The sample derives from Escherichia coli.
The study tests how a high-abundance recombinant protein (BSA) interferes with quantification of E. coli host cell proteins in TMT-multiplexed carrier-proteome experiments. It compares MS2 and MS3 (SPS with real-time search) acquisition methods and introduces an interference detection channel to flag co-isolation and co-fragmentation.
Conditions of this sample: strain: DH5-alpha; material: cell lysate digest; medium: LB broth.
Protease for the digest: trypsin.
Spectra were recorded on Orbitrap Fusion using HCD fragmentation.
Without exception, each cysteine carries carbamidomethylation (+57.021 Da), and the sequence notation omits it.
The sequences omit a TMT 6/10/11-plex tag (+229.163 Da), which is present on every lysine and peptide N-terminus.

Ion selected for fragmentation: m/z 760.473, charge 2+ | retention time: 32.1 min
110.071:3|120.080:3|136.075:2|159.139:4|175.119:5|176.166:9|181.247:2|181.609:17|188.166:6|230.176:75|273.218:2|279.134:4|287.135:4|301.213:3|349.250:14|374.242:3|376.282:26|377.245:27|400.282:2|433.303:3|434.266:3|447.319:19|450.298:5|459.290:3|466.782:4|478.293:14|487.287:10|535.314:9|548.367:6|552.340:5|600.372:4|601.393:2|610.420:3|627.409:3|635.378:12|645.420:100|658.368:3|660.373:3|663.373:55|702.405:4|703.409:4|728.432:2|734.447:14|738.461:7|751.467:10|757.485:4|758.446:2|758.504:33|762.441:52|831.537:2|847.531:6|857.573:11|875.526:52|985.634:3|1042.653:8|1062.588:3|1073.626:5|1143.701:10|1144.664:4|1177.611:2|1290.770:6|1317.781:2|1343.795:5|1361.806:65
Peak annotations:
* 376.282 = y1
* 447.319 = y2
* 548.367 = y3
* 645.420 = y4
* 758.504 = y5
* 857.573 = y6
* 985.634 = y7
* 1042.653 = y8
* 1143.701 = y9
* 377.245 = b1
* 478.293 = b2
* 535.314 = b3
* 663.373 = b4
* 762.441 = b5
* 875.526 = b6
* 1073.626 = b8
* 1144.664 = b9
* 627.409 = y4-H2O
* 349.250 = a1
* 450.298 = a2
* 635.378 = a4
* 734.447 = a5
* 847.531 = a6
* 751.467 = precursor-H2O^2
* 120.080 = imm. F
Likeliest peptide: FTGQVLPTAK (99%)
Chemical formula: C65[13C]8H120N14[15N]2O18; Intensity explained: 63%; Bond coverage: 9 of 9; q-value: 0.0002; Source protein: 3-hydroxydecanoyl-[acyl-carrier-protein] dehydratase (fabA, P0A6Q4); Order not fixed by the main ion series: none